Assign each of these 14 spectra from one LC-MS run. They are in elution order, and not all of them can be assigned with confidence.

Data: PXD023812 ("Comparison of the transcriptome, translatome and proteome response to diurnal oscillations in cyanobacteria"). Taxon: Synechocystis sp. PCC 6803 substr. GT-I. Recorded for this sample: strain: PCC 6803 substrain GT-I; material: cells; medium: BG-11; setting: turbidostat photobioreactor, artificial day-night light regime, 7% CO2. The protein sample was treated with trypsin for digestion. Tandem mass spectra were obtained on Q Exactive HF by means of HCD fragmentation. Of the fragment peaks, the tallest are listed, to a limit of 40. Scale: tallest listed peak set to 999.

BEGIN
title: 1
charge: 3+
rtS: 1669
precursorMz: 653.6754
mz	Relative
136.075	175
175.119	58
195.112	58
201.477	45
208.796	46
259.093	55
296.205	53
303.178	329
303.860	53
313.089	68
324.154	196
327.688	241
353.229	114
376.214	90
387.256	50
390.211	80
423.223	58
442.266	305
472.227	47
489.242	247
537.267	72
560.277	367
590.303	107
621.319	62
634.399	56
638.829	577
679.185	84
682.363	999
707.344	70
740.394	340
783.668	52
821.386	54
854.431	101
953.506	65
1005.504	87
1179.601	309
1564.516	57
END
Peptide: SGGRGGPIPPEVNPSNPPTK isolated at M+1 (confidence 0.90)
PTMs: none
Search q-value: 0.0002
Measured neutral mass: 1958.004 Da (M+1 peak)
Residues whose order the peaks leave open: S1-G6, P7-I8, P10-E11, P14-N16, P17-K20
Fragment assignments:
| m/z | ion |
|---|---|
| 682.363 | b8 |
| 638.829 | y12^2 |
| 740.394 | y7 |
| 1179.601 | y11 |
| 442.266 | y4 |
| 324.154 | internal-PPE |
| 590.303 | y11^2 |
| 854.431 | y8 |
| 1005.504 | b11 |
| 390.211 | b9^2 |
| 537.267 | internal-PPEVN |
| 953.506 | y9 |
| 195.112 | internal-PP |
| 423.223 | internal-PPEV |
| 472.227 | b6 |

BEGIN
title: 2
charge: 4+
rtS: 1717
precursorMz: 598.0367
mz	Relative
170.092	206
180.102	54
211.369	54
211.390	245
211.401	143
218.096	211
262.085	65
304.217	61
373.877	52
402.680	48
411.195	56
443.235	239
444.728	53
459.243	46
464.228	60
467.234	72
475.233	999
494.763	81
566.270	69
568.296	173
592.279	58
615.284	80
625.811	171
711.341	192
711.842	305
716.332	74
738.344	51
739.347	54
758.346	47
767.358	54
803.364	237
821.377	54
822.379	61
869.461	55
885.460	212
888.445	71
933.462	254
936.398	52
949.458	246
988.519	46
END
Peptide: FPYTTQTQGNN[+0.9840]FAADQRGKDK isolated at M+1 (confidence 0.80)
Measured neutral mass: 2388.118 Da (M+1 peak)
Fragment assignments:
| m/z | ion |
|---|---|
| 711.842 | y13^2 M+1 |
| 711.341 | y13^2 |
| 568.296 | y10^2 |
| 625.811 | y11^2 |
| 494.763 | y9^2 |
| 822.379 | b7-H2O M+1 |
| 592.279 | b5-H2O |
| 821.377 | b7-H2O |
| 739.347 | b6 M+1 |
| 738.344 | b6 |
| 459.243 | y8^2 |
| 988.519 | y9 |

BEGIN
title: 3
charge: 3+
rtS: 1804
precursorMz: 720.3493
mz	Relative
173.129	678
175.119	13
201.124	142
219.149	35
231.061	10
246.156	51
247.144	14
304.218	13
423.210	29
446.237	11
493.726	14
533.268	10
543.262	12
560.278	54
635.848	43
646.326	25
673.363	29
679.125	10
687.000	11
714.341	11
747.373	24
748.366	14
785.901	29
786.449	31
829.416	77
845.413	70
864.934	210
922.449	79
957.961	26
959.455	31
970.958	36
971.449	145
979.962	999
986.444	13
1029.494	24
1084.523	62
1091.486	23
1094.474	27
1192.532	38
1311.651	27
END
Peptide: TVN[+0.9840]DASQGDRQAELINAEAR (confidence 0.40)
Measured neutral mass: 2158.026 Da
Fragment assignments:
| m/z | ion |
|---|---|
| 979.962 | y18^2 |
| 173.129 | a2 |
| 864.934 | y16^2 |
| 971.449 | y18-NH3^2 |
| 201.124 | b2 |
| 922.449 | y17^2 |
| 829.416 | y15^2 |
| 560.278 | y5 |
| 246.156 | y2 |
| 635.848 | y11^2 |
| 970.958 | y18-H2O^2 |
| 786.449 | y7 |
| 673.363 | y6 |
| 785.901 | y14^2 |
| 1029.494 | y19^2 |
| 175.119 | y1 |
| 446.237 | y4 |
| 714.341 | precursor-H2O^3 |
| 231.061 | internal-N[+0.9840]D |

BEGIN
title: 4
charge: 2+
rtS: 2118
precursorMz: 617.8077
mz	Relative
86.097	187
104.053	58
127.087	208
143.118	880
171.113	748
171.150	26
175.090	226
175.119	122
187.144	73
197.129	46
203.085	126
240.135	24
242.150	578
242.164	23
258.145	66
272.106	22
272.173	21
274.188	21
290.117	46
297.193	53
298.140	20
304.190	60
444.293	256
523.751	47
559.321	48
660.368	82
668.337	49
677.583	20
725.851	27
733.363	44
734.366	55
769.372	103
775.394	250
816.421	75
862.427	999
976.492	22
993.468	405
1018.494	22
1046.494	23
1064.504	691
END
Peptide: AVAMSS[+27.9949]TDGLVR (confidence 0.90)
PTMs: formylation on S6
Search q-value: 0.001
Measured neutral mass: 1233.601 Da
Residues whose order the peaks leave open: A1-V2, G9-L10
Fragment assignments:
| m/z | ion |
|---|---|
| 862.427 | y8 |
| 143.118 | a2 |
| 171.113 | b2 |
| 1064.504 | y10 |
| 242.150 | b3 |
| 993.468 | y9 |
| 444.293 | y4 |
| 775.394 | y7 |
| 175.090 | internal-AM-CO |
| 86.097 | imm. L/I |
| 203.085 | internal-AM |
| 175.119 | y1 |
| 660.368 | y6 |
| 104.053 | imm. M |
| 559.321 | y5 |
| 523.751 | y10-H2O^2 |
| 290.117 | internal-AMS |
| 1046.494 | y10-H2O |
| 272.106 | internal-AMS-H2O |
| 274.188 | y2 |

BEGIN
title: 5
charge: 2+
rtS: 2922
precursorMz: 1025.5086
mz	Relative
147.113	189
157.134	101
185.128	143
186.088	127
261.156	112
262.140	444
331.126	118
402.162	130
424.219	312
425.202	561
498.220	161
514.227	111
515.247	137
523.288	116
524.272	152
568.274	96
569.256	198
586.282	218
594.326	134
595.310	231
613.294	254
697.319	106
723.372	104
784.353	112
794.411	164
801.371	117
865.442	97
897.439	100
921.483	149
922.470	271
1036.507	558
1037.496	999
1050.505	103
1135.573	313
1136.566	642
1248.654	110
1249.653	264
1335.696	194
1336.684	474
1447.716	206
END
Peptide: ALTDNAQSLVN[+0.9840]GAAQAVYN[+0.9840]K (confidence 0.80); ALTDNAQSLVN[+0.9840]GAAQ[+0.9840]AVYNK (confidence 0.10)
Measured neutral mass: 2049.003 Da
Fragment assignments for the first candidate:
| m/z | ion |
|---|---|
| 1037.496 | y10 |
| 1136.566 | y11 |
| 425.202 | y3 |
| 1336.684 | y13 |
| 262.140 | y2 |
| 922.470 | y9 |
| 1249.653 | y12 |
| 595.310 | y5 |
| 586.282 | b6 |
| 1447.716 | y14-NH3 |
| 569.256 | b6-NH3 |
| 147.113 | y1 |
| 794.411 | y7 |
| 498.220 | b5-NH3 |
| 524.272 | y4 |
| 185.128 | b2 |
| 515.247 | b5 |
| 402.162 | internal-TDNA |
| 186.088 | internal-NA |
| 331.126 | internal-TDN |
| 801.371 | b8 |
| 784.353 | b8-NH3 |
| 697.319 | b7-NH3 |
| 723.372 | y6 |
| 157.134 | a2 |
| 897.439 | b9-NH3 |
| 865.442 | y8 |
| 568.274 | b6-H2O |

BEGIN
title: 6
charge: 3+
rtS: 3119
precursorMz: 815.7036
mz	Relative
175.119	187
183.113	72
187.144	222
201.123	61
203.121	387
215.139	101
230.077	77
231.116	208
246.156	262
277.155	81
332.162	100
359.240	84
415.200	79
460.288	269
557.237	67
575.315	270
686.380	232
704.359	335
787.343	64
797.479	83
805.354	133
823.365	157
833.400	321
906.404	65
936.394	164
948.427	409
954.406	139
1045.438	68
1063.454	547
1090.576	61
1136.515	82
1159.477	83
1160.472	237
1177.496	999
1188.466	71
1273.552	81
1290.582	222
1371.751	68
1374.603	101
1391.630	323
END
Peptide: VMTTFEGGMVTLNDDEEDTIAR isolated at M+1 (confidence 0.99)
PTMs: none
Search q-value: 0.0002
Measured neutral mass: 2444.089 Da (M+1 peak)
Residues whose order the peaks leave open: V1-M2, T4-G8
Fragment assignments:
| m/z | ion |
|---|---|
| 1177.496 | y10 |
| 1063.454 | y9 |
| 948.427 | y8 |
| 203.121 | a2 |
| 704.359 | y6 |
| 1391.630 | y12 |
| 833.400 | y7 |
| 575.315 | y5 |
| 460.288 | y4 |
| 246.156 | y2 |
| 1160.472 | y10-NH3 |
| 1290.582 | y11 |
| 187.144 | internal-TL-CO |
| 231.116 | b2 |
| 175.119 | y1 |
| 936.394 | b9-H2O |
| 823.365 | b8 |
| 954.406 | b9 |
| 805.354 | b8-H2O |
| 215.139 | internal-TL |
| 1374.603 | y12-NH3 |
| 332.162 | b3 |
| 359.240 | y3 |
| 1159.477 | y10-H2O |
| 1136.515 | b11-H2O |
| 1273.552 | y11-NH3 |
| 415.200 | b4-H2O |
| 230.077 | internal-ND |
| 183.113 | internal-VT-H2O |
| 1045.438 | y9-H2O |
| 201.123 | internal-VT |

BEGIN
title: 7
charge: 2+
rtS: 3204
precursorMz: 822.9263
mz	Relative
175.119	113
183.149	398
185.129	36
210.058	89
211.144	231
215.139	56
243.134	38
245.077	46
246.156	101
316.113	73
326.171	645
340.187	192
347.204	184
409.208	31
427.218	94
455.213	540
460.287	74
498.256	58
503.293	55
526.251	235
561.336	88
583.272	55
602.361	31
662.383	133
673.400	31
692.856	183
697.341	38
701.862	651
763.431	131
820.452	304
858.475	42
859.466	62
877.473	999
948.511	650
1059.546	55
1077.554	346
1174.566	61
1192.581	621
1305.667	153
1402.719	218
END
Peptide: T[+27.9949]IPLDEAGGTTTLTAR (confidence 0.50); [+27.9949]-TIPLDEAGGTTTLTAR (confidence 0.40)
Measured neutral mass: 1643.838 Da
Fragment assignments for the first candidate:
| m/z | ion |
|---|---|
| 877.473 | y9 |
| 701.862 | y14^2 |
| 948.511 | y10 |
| 326.171 | internal-PLD |
| 1192.581 | y12 |
| 455.213 | internal-PLDE |
| 183.149 | internal-IP-CO |
| 1077.554 | y11 |
| 820.452 | y8 |
| 526.251 | internal-PLDEA |
| 211.144 | internal-IP |
| 1402.719 | y14 |
| 340.187 | b3 |
| 347.204 | y3 |
| 692.856 | y14-H2O^2 |
| 1305.667 | y13 |
| 662.383 | y6 |
| 763.431 | y7 |
| 175.119 | y1 |
| 246.156 | y2 |
| 561.336 | y5 |
| 460.287 | y4 |
| 316.113 | internal-DEA |
| 859.466 | y9-H2O |
| 1174.566 | y12-H2O |
| 215.139 | a2 |
| 1059.546 | y11-H2O |
| 583.272 | internal-PLDEAG |
| 245.077 | internal-DE |
| 243.134 | b2 |
| 697.341 | b6 |

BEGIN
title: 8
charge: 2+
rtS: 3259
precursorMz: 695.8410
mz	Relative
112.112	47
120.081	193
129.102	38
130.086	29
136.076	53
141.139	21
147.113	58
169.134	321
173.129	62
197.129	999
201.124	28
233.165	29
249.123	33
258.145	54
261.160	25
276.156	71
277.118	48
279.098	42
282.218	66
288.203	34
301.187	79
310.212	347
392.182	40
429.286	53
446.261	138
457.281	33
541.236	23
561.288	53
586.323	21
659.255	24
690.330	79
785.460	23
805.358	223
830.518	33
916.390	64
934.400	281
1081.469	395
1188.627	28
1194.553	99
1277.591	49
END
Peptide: [+26.0157]-LGLFEDEDGIEK (confidence 0.60)
Measured neutral mass: 1389.667 Da
Fragment assignments:
| m/z | ion |
|---|---|
| 197.129 | b2 |
| 1081.469 | y9 |
| 310.212 | b3 |
| 169.134 | a2 |
| 934.400 | y8 |
| 805.358 | y7 |
| 120.081 | imm. F |
| 446.261 | y4 |
| 1194.553 | y10 |
| 690.330 | y6 |
| 276.156 | y2 |
| 282.218 | a3 |
| 916.390 | y8-H2O |
| 147.113 | y1 |
| 258.145 | y2-H2O |
| 561.288 | y5 |
| 429.286 | a4 |
| 277.118 | internal-FE |
| 112.112 | a1 |
| 129.102 | y1-H2O |
| 457.281 | b4 |
| 249.123 | internal-FE-CO |
| 233.165 | internal-LF-CO |
| 130.086 | y1-NH3 |
| 261.160 | internal-LF |
| 541.236 | y9^2 |
| 586.323 | b5 |

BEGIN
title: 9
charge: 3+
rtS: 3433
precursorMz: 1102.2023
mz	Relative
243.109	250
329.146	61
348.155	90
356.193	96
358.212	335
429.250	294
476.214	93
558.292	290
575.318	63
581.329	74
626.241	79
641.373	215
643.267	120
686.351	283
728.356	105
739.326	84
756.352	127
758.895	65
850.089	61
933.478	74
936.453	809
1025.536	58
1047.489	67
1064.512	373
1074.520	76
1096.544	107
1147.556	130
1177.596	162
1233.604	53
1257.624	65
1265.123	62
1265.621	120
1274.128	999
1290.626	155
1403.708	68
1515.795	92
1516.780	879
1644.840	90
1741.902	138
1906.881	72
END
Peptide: NQLDDGIPGVFTC[+57.0215]GSPQLLGHYYEPALGQR isolated at M+2 (confidence 0.99)
PTMs: carbamidomethylation on C13
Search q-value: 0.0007
Measured neutral mass: 3303.585 Da (M+2 peak)
Residues whose order the peaks leave open: N1-Q2, D4-G6, P8-V10, F11-S15, Y23-E24, P25-R30
Fragment assignments:
| m/z | ion |
|---|---|
| 1274.128 | y23^2 |
| 1516.780 | y13 |
| 243.109 | b2 |
| 641.373 | y6 |
| 1290.626 | y11 |
| 1741.902 | y15 |
| 1147.556 | y20^2 |
| 756.352 | b7 |
| 643.267 | b6 |
| 1265.621 | y23-NH3^2 |
| 1096.544 | y9 |
| 728.356 | a7 |
| 356.193 | b3 |
| 1644.840 | y14 |
| 739.326 | b7-NH3 |
| 626.241 | b6-NH3 |
| 933.478 | y8 |
| 1403.708 | y12 |
| 758.895 | y13^2 |
| 1265.123 | y23-H2O^2 |
| 1233.604 | y10 |

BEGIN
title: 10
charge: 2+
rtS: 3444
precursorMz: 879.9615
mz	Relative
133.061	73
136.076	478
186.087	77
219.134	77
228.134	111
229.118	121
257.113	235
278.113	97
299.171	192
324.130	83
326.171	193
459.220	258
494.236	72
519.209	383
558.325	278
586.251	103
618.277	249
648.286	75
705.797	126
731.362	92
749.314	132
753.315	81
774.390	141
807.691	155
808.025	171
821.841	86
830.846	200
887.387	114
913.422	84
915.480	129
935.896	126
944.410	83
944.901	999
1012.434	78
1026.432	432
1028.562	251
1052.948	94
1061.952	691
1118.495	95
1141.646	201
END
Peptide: [+26.0157]-TEFDVILEEVPADKK (confidence 0.40)
Measured neutral mass: 1757.908 Da
Fragment assignments:
| m/z | ion |
|---|---|
| 519.209 | b4 |
| 558.325 | y5 |
| 1028.562 | y9 |
| 618.277 | b5 |
| 257.113 | b2 |
| 1141.646 | y10 |
| 326.171 | internal-EVP |
| 915.480 | y8 |
| 229.118 | a2 |
| 731.362 | b6 |

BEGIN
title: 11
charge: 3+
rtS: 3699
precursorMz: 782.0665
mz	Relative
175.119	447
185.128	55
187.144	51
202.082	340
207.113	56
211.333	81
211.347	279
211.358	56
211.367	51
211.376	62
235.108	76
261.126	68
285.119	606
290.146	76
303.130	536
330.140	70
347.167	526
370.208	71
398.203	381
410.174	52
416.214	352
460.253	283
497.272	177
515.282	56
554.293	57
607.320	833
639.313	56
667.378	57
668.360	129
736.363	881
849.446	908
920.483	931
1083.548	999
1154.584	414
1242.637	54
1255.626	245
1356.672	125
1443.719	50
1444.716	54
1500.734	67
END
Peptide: SNTIVGLGTGSTTAYALEFIGDR isolated at M+1 (confidence 0.99)
PTMs: none
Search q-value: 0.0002
Measured neutral mass: 2343.178 Da (M+1 peak)
Residues whose order the peaks leave open: S1-N2, G6-T9
Fragment assignments:
| m/z | ion |
|---|---|
| 1083.548 | y9 |
| 920.483 | y8 |
| 849.446 | y7 |
| 736.363 | y6 |
| 607.320 | y5 |
| 285.119 | b3-H2O |
| 303.130 | b3 |
| 347.167 | y3 |
| 175.119 | y1 |
| 1154.584 | y10 |
| 398.203 | b4-H2O |
| 416.214 | b4 |
| 202.082 | b2 |
| 460.253 | y4 |
| 1255.626 | y11 |
| 497.272 | b5-H2O |
| 668.360 | b7-NH3 |
| 1356.672 | y12 |
| 290.146 | y2 |
| 235.108 | internal-AY |
| 330.140 | y3-NH3 |
| 1500.734 | y14 |
| 554.293 | b6-H2O |
| 667.378 | b7-H2O |
| 207.113 | internal-AY-CO |
| 515.282 | b5 |
| 185.128 | internal-AL |
| 1444.716 | y13 M+1 |
| 1242.637 | b14-H2O |
| 1443.719 | y13 |

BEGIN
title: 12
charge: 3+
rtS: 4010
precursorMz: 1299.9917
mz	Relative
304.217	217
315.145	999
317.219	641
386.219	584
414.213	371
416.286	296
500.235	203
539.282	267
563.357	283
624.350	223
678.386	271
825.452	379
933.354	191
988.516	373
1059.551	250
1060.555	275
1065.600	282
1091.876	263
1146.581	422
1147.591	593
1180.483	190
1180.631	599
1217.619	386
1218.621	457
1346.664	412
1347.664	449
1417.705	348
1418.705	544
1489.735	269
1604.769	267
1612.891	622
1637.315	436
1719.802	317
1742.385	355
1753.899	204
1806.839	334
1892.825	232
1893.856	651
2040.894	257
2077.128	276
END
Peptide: AWGVPIPVFYDEETSEPLLTEETIN[+0.9840]HVQQIIAEK isolated at M+1 (confidence 0.60)
Measured neutral mass: 3896.953 Da (M+1 peak)
Fragment assignments:
| m/z | ion |
|---|---|
| 315.145 | b3 |
| 1180.631 | y10 |
| 386.219 | a4 |
| 1637.315 | y28^2 |
| 414.213 | b4 |
| 1742.385 | y30^2 |
| 1065.600 | y9 |
| 2077.128 | y18 |
| 1604.769 | b14 |
| 624.350 | b6 |
| 1753.899 | y15 |

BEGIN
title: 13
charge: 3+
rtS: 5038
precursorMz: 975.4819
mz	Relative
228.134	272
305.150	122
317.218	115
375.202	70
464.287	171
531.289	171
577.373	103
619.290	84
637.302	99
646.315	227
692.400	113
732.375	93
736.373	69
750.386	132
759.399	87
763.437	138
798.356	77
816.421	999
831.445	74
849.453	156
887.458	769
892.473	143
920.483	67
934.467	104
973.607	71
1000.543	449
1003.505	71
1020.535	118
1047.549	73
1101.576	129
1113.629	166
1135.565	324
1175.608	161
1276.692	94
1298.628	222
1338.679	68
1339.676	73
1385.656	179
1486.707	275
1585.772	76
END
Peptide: INFPFSDLIAGYVTSYDQEADIFGLK isolated at M+1 (confidence 0.99)
PTMs: none
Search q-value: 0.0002
Measured neutral mass: 2923.424 Da (M+1 peak)
Residues whose order the peaks leave open: I1-N2, P4-L8, A10-G11, G24-K26
Fragment assignments:
| m/z | ion |
|---|---|
| 1135.565 | y10 |
| 1486.707 | y13 |
| 228.134 | b2 |
| 1298.628 | y11 |
| 1385.656 | y12 |
| 464.287 | y4 |
| 1175.608 | b11 |
| 892.473 | y8 |
| 763.437 | y7 |
| 1020.535 | y9 |
| 317.218 | y3 |
| 692.400 | y6 |
| 934.467 | b8 |
| 577.373 | y5 |
| 1585.772 | y14 |
| 1339.676 | b12 M+1 |
| 1047.549 | b9 |
| 1003.505 | y9-NH3 |
| 375.202 | b3 |
| 1338.679 | b12 |

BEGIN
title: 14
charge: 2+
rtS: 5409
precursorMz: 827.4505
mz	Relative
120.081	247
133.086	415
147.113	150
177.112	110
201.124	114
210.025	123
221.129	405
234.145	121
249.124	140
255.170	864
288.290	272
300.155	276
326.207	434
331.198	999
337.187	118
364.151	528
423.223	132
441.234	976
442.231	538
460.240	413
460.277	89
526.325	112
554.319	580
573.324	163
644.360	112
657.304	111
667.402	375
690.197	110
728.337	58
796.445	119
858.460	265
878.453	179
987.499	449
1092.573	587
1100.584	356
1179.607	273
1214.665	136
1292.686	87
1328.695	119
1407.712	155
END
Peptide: [+27.9949]-ILADLLEDVAIEPSK (confidence 0.90)
PTMs: formylation on the N-terminus
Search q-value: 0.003
Measured neutral mass: 1652.886 Da
Residues whose order the peaks leave open: I1-L2, D8-V9
Fragment assignments:
| m/z | ion |
|---|---|
| 331.198 | y3 |
| 441.234 | b4 |
| 255.170 | b2 |
| 554.319 | b5 |
| 442.231 | y4-H2O |
| 987.499 | y9 |
| 326.207 | b3 |
| 460.240 | y4 |
| 667.402 | b6 |
| 1100.584 | y10 |
| 300.155 | internal-LAD |
| 858.460 | y8 |
| 573.324 | y5 |
| 147.113 | y1 |
| 423.223 | b4-H2O |
| 234.145 | y2 |
| 796.445 | b7 |
| 1328.695 | y12 |
| 526.325 | a5 |
| 644.360 | y6 |